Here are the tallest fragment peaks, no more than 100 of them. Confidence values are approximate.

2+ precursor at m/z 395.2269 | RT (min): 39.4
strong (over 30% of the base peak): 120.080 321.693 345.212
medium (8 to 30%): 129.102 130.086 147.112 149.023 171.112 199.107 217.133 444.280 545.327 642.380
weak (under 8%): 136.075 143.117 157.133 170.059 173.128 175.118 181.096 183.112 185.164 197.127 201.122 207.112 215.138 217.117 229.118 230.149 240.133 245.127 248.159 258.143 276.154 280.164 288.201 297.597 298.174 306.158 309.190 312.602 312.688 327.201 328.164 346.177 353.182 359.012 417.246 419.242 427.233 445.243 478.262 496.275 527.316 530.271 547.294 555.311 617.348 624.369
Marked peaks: immonium F = 120.080 | y_1-18 = 129.102 | y_1-17 = 130.086 | y_1 = 147.112 | internal PT-28 = 171.112 | internal TV-28 = 173.128 | internal PT-18 = 181.096 | internal TV-18 = 183.112 | internal VP = 197.127 | internal PT = 199.107 | internal TV = 201.122 | a_2 = 217.133 | y_2-18 = 230.149 | b_2 = 245.127 | y_2 = 248.159 | internal PTV-18 = 280.164 | internal PTV = 298.174 | y_6-18^2 = 312.688 | y_6^2 = 321.693 | y_3-18 = 327.201 | b_3-18 = 328.164 | y_3 = 345.212 | b_3 = 346.177 | a_4 = 417.246 | b_4-18 = 427.233 | y_4 = 444.280 | b_4 = 445.243 | internal PTVPT = 496.275 | y_5-18 = 527.316 | y_5 = 545.327 | y_6-18 = 624.369 | y_6 = 642.380
Ranked matches:
1) FPTVPTK (99%)
Mods: none | Theoretical neutral mass: 788.4432 Da | Explained intensity: 86% | Backbone bonds with an ion: 6 of 6 | Taxon: Mus musculus | Order not fixed by the main ion series: none

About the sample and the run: The biological source of the sample is Mus musculus. The protein sample was treated with trypsin for digestion. MS/MS on Q Exactive HF, fragmentation by HCD.